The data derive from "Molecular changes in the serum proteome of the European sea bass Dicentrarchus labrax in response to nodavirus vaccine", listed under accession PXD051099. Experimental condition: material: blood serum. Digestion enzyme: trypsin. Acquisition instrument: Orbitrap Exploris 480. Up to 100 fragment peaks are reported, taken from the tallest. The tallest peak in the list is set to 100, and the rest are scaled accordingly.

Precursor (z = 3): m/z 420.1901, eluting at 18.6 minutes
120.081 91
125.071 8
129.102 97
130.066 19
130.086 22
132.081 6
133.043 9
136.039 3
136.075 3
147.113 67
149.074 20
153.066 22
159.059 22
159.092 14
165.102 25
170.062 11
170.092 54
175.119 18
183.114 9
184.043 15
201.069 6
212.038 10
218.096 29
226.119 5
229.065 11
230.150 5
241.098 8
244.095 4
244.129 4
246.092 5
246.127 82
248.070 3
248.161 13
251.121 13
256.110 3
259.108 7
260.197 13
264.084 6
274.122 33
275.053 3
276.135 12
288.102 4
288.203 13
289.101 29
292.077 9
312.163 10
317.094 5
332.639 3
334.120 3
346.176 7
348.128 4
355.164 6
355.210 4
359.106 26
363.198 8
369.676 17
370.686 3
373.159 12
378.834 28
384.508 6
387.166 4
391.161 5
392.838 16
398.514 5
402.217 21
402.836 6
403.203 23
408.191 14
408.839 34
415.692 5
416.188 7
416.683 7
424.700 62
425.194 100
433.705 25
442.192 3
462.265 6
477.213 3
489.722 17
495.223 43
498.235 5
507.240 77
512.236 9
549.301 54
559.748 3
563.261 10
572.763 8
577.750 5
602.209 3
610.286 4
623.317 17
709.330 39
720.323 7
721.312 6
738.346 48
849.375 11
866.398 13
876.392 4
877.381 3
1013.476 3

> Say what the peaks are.
y1: 147.113
y2: 248.161
y3: 408.191
y4: 495.223
y5: 623.317
y5^2: 312.163
y6: 738.346
y6^2: 369.676
y7: 866.398
y7^2: 433.705
y8: 1013.476
y8^2: 507.240
y9^2: 572.763
b2: 246.092
y1-18: 129.102
y1-17: 130.086
y2-18: 230.150
y3-17: 391.161
y4-18: 477.213
y6-17: 721.312
y7-17: 849.375
y7-18^2: 424.700
y7-17^2: 425.194
y8-18^2: 498.235
b2-17: 229.065
a2: 218.096
internal QD: 244.095
internal DK: 244.129
internal SC(cam): 248.070
internal FQ: 276.135
imm F: 120.081
imm C(cam): 133.043

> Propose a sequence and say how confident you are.
NMFQDKSC(cam)TK
Assignment confidence: 99%

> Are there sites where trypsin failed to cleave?
Missed sites: 1, after K6.

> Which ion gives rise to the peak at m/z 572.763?
mz=572.763; ion=y9^2; description=the last 9 residues (MFQDKSCTK), charge 2+